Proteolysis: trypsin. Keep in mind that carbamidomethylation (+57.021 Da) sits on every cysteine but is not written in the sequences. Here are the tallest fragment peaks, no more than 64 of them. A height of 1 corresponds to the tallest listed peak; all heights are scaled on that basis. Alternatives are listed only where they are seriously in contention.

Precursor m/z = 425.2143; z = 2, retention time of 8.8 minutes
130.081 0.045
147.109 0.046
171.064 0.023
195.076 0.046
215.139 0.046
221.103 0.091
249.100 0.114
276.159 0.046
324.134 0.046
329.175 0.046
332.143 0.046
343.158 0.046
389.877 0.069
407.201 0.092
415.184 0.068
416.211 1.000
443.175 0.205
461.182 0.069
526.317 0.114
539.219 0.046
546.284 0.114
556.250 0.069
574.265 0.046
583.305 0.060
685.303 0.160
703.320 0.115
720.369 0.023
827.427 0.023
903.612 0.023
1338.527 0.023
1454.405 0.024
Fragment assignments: y1 at 147.109, y2 at 276.159, y4 at 526.317, y5 at 583.305, y6 at 720.369, b3 at 324.134, b4 at 461.182, b5 at 574.265, b6 at 703.320, y1-NH3 at 130.081, b2-H2O at 249.100, b4-H2O at 443.175, b5-H2O at 556.250, b6-H2O at 685.303, b6-H2O^2 at 343.158, precursor-H2O^2 at 416.211, int(HGH) at 332.143
Proposed sequence: EHGHLEK - high
Modified residues: none
Molecular formula: C36H56N12O12
Calculated monoisotopic mass: 848.4141 Da
Matched intensity: 75%
Bond coverage: 6 of 6